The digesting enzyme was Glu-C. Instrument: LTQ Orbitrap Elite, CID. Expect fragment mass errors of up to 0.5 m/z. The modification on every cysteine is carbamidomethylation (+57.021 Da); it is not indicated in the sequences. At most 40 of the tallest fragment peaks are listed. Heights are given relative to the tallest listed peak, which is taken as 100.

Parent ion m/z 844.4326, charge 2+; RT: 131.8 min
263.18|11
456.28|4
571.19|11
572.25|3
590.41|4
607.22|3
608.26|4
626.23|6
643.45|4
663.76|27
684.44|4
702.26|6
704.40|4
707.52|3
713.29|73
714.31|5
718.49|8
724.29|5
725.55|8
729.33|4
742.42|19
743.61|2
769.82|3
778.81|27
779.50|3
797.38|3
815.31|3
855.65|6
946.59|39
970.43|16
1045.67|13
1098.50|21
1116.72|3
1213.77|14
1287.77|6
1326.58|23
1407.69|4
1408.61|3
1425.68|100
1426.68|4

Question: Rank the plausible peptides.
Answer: VSDVGNAVLDGADLVML
Probability: 99%

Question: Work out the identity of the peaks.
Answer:
ion	m/z
y2	263.18
y5	590.41
b7-NH3	626.23
y7	718.49
b8-H2O	724.29
b8-NH3	725.55
b8	742.42
b8 isotope	743.61
b9	855.65
y9	946.59
b10	970.43
y10	1045.67
b12	1098.50
y11	1116.72
b13 or y12-NH3	1213.77
y13	1287.77
b14	1326.58
b15-H2O	1407.69
b15-H2O isotope	1408.61
b15	1425.68
b15 isotope	1426.68